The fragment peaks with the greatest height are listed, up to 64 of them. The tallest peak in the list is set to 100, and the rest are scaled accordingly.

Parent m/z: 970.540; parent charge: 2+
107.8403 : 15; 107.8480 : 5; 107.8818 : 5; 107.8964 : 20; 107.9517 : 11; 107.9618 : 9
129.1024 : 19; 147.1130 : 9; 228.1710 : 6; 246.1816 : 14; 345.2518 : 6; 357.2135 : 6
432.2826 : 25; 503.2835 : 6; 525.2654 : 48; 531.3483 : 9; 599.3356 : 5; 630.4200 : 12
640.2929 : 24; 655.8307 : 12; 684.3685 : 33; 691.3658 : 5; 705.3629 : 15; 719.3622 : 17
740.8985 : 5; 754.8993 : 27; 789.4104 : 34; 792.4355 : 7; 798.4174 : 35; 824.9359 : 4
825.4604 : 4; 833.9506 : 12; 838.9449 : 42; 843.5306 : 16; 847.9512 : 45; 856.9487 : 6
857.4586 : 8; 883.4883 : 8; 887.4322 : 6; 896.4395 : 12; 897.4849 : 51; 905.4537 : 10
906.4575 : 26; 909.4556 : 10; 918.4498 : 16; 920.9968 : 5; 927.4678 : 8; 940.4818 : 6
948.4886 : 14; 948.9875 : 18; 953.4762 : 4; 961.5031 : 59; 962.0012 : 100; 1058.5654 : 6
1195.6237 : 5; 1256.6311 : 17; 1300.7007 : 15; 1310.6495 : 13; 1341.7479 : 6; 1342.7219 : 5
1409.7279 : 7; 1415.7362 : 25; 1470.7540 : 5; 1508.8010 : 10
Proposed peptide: VKEIEMATRHDVVSVVK - almost certain, 99%
Modifications: none
Calculated mass: 1939.0561 Da
Explained intensity: 42%
Backbone bonds with an ion: 13 of 16
Residues whose order the peaks leave open: M6-R9
Ions assigned: y1-H2O = 129.1024; y1 = 147.1130; b2 = 228.1710; y2 = 246.1816; y3 = 345.2518; b3 = 357.2135; y4 = 432.2826; y5 = 531.3483; b5 = 599.3356; y6 = 630.4200; b11(2+) = 655.8307; b12(2+) = 705.3629; b13(2+) = 754.8993; b14-H2O(2+) = 789.4104; y14(2+) = 792.4355; b14(2+) = 798.4174; b15-H2O(2+) = 838.9449; b15(2+) = 847.9512; y15(2+) = 856.9487; b16(2+) = 897.4849; y16(2+) = 920.9968; b9 = 1058.5654; b10 = 1195.6237; b11 = 1310.6495; y12 = 1341.7479; b12 = 1409.7279; y13 = 1470.7540; b13 = 1508.8010

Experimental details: Species listed for the study: Nitratidesulfovibrio vulgaris str. Hildenborough and Methanococcus maripaludis S2. Experimental condition: treatment: monoculture; material: whole cells; medium: CCMA medium, anaerobic, 37 °C; time: stationary phase. Digestion enzyme: trypsin. The fragmentation method was HCD, and the measurements were made on Orbitrap Exploris 480.